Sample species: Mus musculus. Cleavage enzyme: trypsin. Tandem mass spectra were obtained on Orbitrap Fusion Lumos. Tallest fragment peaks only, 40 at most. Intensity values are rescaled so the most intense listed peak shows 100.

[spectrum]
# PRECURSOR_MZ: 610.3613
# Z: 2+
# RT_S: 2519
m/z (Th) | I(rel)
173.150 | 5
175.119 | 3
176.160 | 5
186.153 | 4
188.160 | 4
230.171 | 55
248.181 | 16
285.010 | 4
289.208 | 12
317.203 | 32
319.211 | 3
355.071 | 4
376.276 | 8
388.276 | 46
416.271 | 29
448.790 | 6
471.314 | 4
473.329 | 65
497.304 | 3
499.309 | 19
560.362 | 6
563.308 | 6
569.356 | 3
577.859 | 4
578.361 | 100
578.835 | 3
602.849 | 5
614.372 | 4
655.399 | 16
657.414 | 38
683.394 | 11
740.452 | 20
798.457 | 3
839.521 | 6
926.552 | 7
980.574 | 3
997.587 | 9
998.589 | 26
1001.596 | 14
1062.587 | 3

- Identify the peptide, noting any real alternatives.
    [+229.1629]-SVM[+15.9949]PSPK[+229.1629]: secure

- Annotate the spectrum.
  - 376.276: y1
- 473.329: y2
- 560.362: y3
- 657.414: y4
- 317.203: b1
- 416.271: b2
- 563.308: b3
- 740.452: y5-CH4SO
- 839.521: y6-CH4SO
- 499.309: b3-CH4SO
- 683.394: b5-CH4SO
- 289.208: a1
- 388.276: a2
- 578.361: precursor-CH4SO^2
- 230.171: cleaved tag